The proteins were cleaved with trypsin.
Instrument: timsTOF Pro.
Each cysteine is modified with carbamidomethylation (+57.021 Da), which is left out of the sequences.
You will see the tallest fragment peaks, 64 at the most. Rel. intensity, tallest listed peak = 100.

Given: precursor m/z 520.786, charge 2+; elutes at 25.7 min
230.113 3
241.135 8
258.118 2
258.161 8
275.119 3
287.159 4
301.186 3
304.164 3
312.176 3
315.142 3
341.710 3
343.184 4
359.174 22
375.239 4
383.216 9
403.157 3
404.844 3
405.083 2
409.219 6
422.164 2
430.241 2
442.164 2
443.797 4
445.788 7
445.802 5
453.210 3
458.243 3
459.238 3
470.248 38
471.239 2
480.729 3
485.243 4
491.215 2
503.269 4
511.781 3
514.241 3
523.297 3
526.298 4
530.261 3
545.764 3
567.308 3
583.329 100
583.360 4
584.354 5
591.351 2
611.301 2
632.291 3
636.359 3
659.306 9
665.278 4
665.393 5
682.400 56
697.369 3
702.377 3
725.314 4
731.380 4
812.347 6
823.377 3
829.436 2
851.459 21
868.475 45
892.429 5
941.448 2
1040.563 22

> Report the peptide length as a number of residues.
9 residues long.

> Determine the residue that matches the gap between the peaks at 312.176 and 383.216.
Here the gap is 71.040, a match for alanine (A) with its residue mass of 71.037.

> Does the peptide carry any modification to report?
No modification to report.

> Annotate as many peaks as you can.
312.176 y2, 383.216 y3, 470.248 y4, 583.329 y5, 682.400 y6, 341.710 y6²⁺, 868.475 y7, 359.174 b3, 458.243 b4, 851.459 y7-NH3, 511.781 precursor-H2O²⁺, 1040.563 precursor, 409.219 internal-LSAH

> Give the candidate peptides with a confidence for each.
TAWVLSAHR
Confidence in the match: 0.99
Alternatives: none close

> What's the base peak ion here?
The peak at m/z 583.329 belongs to y5, i.e. the last 5 residues (LSAHR), charge 1+.

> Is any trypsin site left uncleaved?
None.

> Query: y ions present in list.
y2, y3, y4, y5, y6 and y7.